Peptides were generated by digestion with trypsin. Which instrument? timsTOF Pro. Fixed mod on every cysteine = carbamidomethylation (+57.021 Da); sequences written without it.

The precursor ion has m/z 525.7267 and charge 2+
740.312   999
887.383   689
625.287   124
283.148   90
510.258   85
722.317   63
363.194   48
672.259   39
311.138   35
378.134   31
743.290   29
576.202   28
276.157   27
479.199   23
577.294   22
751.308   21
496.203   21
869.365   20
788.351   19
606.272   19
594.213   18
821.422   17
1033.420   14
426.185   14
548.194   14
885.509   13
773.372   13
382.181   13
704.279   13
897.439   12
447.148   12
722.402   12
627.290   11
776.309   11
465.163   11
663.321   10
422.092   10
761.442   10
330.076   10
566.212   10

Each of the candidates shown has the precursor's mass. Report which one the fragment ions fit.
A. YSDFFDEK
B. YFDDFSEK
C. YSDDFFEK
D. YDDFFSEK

Candidate B, YFDDFSEK. Per candidate, the matched b and y ions number 2 for A, 6 for B, 2 for C and 4 for D.

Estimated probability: 99%
Labelled peaks: y2 276.16, a2 283.15, b2 311.14, int FDD 378.13, int DDFS 465.16, y4 510.26, y5 625.29, y6 740.31, y7-H2O 869.37, y7 887.38